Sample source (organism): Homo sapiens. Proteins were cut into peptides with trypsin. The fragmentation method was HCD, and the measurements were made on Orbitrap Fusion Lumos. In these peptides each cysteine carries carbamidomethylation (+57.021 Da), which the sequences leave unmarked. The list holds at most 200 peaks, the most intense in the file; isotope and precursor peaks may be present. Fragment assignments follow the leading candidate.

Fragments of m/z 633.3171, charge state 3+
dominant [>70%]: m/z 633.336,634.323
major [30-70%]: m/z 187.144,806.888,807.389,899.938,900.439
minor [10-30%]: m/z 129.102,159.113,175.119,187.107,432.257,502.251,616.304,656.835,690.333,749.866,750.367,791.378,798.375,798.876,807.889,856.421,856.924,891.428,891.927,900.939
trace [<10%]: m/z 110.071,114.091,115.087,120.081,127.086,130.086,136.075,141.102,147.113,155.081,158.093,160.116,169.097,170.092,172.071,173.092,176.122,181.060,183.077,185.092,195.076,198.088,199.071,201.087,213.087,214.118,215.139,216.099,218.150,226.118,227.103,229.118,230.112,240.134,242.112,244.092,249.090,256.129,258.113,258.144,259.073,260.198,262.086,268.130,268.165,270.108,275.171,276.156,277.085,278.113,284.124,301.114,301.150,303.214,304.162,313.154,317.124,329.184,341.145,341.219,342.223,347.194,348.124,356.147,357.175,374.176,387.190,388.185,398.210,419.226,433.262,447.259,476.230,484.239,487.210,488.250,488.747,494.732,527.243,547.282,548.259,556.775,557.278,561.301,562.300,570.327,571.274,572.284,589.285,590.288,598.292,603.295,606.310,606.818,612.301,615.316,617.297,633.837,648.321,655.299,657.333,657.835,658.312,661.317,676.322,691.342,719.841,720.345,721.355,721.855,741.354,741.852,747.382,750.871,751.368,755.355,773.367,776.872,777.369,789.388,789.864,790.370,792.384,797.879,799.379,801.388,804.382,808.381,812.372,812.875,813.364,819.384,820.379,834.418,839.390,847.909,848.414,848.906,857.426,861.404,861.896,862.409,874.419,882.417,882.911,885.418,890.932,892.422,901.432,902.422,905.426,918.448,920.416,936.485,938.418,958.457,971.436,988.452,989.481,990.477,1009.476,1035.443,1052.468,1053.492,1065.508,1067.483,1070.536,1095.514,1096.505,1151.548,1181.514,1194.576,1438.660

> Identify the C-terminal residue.
R, that is, arginine.

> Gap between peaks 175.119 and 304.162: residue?
The gap equals 129.043 and corresponds to glutamate (E), which has a residue mass of 129.043.

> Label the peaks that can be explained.
175.119: y1
304.162: y2
432.257: y3
561.301: y4
819.384: y6
488.250: y7²⁺
556.775: y8²⁺
606.310: y9²⁺
656.835: y10²⁺
721.355: y11²⁺
749.866: y12²⁺
806.888: y13²⁺
856.421: y14²⁺
899.938: y15²⁺
187.107: b2
862.409: b15²⁺
158.093: y1-NH3
958.457: y7-NH3
1095.514: y8-NH3
548.259: y8-NH3²⁺
1194.576: y9-NH3
648.321: y10-NH3²⁺
741.354: y12-NH3²⁺
798.375: y13-NH3²⁺
847.909: y14-NH3²⁺
890.932: y15-H2O²⁺
891.428: y15-NH3²⁺
169.097: b2-H2O
268.165: b3-H2O
789.388: b14-NH3²⁺
159.113: a2
172.071: internal NG
214.118: internal VN
240.134: internal EK-H2O
258.144: internal EK
301.114: internal NGE
301.150: internal SVN
387.190: internal EEK
110.071: imm(H)
160.116: a2 M+1
176.122: y1 M+1
433.262: y3 M+1
557.278: y8²⁺ M+1
562.300: y4 M+1
657.333: y10²⁺ M+1
657.835: y10²⁺ M+2
721.855: y11²⁺ M+1
741.852: y12-NH3²⁺ M+1
750.367: y12²⁺ M+1
750.871: y12²⁺ M+2
751.368: y12²⁺ M+3
798.876: y13-NH3²⁺ M+1
799.379: y13-NH3²⁺ M+2
807.389: y13²⁺ M+1
807.889: y13²⁺ M+2
848.414: y14-NH3²⁺ M+1
856.924: y14²⁺ M+1
857.426: y14²⁺ M+2
891.927: y15-NH3²⁺ M+1
892.422: y15-NH3²⁺ M+2
900.439: y15²⁺ M+1
900.939: y15²⁺ M+2

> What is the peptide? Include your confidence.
{"VSVNGETVHREEEKER": "very high"}

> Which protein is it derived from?
LIM and calponin homology domains-containing protein 1 (LIMCH1, Q9UPQ0), residues 560 to 575.